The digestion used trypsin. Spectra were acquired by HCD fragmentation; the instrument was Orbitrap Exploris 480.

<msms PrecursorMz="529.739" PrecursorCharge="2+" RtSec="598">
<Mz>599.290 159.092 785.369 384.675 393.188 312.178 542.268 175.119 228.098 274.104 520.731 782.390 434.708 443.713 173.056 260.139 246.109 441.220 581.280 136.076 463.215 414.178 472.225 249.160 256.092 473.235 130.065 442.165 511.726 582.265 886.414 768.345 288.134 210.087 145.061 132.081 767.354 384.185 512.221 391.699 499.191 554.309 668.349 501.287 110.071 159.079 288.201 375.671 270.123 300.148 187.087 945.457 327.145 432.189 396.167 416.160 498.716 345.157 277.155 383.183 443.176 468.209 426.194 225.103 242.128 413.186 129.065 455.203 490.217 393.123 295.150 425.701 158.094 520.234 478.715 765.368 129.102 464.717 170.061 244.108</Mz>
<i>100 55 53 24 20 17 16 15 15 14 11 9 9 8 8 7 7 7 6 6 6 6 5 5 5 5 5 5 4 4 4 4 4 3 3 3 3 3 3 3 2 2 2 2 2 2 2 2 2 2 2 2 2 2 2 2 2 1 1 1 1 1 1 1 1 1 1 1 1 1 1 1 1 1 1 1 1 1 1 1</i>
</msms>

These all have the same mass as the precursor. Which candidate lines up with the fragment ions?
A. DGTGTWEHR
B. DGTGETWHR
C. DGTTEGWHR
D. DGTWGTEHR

D. Compare the matched b and y ions: 10 for A, 9 for B, 9 for C and 13 for D.

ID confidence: high, 99%
Peak assignments: y1+ +R = 175.119; y2+ +H = 312.178; y3+ +E = 441.220; y4+ +T = 542.268; y5+ +G = 599.290; y5++ = 300.148; y6+ +W = 785.369; y6++ = 393.188; y7+ +T = 886.414; y7++ = 443.713; y8++ +G = 472.225; b2+ +DG = 173.056; b3+ +T = 274.104; y1-NH3+ = 158.094; y2-NH3+ = 295.150; y5-H2O+ = 581.280; y5-NH3+ = 582.265; y6-H2O+ = 767.354; y6-NH3+ = 768.345; y6-H2O++ = 384.185; y6-NH3++ = 384.675; y7-H2O++ = 434.708; y8-H2O++ = 463.215; b3-H2O+ = 256.092; b5-H2O+ = 499.191; a2+ = 145.061; a3+ = 246.109; parent-H2O++ = 520.731; int(WG) = 244.108; int(TW-CO) = 260.139; int(TW-H2O) = 270.123; int(TW) = 288.134; int(GTW-H2O) = 327.145; int(GTW) = 345.157; imm H = 110.071; imm W = 159.092